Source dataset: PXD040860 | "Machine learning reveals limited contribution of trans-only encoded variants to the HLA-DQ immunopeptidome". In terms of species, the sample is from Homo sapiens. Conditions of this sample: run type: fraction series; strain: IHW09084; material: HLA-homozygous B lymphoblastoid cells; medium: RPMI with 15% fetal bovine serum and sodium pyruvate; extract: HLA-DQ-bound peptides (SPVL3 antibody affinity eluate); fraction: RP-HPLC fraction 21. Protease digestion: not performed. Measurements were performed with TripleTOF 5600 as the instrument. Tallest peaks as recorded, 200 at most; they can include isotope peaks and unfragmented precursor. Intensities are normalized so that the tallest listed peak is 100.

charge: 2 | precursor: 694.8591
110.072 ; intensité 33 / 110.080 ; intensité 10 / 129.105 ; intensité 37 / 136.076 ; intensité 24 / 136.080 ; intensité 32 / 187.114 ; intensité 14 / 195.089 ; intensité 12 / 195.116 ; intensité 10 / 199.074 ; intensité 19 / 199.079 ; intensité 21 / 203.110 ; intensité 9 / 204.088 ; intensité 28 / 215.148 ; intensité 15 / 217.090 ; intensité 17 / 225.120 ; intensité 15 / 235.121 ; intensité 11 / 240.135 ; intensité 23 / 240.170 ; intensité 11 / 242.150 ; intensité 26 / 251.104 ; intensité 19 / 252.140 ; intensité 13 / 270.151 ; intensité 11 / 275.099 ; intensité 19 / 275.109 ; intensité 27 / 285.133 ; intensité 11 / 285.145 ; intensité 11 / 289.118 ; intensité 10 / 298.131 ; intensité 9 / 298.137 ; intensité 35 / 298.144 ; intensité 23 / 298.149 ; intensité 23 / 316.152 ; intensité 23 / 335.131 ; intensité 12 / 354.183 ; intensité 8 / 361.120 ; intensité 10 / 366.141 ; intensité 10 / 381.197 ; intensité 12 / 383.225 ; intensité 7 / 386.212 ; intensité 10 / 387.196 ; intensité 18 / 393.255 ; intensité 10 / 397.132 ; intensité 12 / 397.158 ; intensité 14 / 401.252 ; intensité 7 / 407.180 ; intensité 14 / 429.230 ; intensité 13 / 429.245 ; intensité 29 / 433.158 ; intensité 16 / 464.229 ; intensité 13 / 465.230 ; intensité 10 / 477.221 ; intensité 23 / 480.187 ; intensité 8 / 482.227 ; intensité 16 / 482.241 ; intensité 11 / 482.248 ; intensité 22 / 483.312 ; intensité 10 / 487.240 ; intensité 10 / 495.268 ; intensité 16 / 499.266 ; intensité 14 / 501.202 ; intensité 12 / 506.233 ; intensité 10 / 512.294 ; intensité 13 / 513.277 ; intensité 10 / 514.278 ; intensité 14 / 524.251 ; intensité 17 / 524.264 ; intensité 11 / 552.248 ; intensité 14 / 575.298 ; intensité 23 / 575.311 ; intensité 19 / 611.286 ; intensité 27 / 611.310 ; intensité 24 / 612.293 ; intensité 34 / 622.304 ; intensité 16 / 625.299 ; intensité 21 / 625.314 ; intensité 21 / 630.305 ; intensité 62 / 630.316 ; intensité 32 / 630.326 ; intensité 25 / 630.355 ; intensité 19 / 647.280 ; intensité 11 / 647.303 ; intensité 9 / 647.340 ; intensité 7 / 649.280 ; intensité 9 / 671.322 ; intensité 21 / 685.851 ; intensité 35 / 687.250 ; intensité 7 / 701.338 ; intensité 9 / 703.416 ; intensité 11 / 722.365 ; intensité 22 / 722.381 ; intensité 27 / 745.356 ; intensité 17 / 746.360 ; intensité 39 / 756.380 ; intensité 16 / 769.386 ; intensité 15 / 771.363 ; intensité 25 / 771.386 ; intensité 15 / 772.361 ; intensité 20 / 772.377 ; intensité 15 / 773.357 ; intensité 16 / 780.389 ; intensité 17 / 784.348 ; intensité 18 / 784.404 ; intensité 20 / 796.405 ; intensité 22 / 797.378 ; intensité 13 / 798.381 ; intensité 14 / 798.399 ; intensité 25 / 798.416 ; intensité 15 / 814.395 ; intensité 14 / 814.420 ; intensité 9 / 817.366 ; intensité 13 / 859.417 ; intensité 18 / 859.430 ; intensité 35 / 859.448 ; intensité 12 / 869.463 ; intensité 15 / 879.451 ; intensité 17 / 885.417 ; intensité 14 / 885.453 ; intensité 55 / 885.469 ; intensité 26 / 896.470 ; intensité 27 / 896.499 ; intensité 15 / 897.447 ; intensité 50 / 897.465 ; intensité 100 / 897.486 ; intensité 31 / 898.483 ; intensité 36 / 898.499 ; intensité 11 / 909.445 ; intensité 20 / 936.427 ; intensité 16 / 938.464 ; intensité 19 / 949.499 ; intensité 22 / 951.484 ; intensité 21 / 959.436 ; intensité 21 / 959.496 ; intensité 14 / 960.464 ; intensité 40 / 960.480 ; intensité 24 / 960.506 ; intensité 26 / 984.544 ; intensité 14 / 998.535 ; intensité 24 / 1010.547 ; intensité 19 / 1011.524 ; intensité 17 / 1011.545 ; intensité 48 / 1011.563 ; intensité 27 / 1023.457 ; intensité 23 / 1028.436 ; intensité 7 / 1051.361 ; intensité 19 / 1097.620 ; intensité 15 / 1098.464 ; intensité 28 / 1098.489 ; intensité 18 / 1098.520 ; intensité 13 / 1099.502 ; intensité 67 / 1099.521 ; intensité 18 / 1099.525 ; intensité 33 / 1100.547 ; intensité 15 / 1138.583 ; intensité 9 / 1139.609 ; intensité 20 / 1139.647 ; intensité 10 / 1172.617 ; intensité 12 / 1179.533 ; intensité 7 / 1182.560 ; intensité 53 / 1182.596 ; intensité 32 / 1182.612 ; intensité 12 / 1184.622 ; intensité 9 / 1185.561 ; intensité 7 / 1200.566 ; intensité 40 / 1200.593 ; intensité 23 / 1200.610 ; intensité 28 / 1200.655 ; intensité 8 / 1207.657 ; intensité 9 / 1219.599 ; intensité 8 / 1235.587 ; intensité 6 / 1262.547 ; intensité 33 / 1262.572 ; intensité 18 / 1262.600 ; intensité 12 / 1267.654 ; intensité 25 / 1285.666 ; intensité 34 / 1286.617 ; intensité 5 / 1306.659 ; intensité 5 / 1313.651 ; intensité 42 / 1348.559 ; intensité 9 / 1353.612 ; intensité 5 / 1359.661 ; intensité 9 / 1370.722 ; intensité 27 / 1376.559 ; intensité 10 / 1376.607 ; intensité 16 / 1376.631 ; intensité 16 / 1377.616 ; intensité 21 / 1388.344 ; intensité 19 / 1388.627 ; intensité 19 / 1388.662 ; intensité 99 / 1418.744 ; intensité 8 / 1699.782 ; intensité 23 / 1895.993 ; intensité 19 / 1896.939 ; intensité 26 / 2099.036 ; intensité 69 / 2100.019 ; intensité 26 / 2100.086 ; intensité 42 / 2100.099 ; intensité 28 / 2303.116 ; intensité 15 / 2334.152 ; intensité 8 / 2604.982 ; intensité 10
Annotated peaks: 110.072 is Imm-H, 199.074 is b2-H2O, 298.137 is b3-H2O, 316.152 is b3, 429.230 is b4, 575.298 is y5, 630.326 is y11++, 685.851 is parent-H2O++, 722.365 is y6, 796.405 is b7-H2O, 814.395 is b7, 859.430 is y7, 960.480 is y8, 1172.617 is y10, 1182.596 is b10-H2O, 1200.593 is b10, 1285.666 is a11, 1313.651 is b11
Best candidate: ESVITHFKEEIG (0.90)
Error: +3.8 ppm
Share of listed intensity explained: 12%
Bonds covered: 9 of 11
Neutral mass: 1387.704 Da
Residues whose order the peaks leave open: K8-E10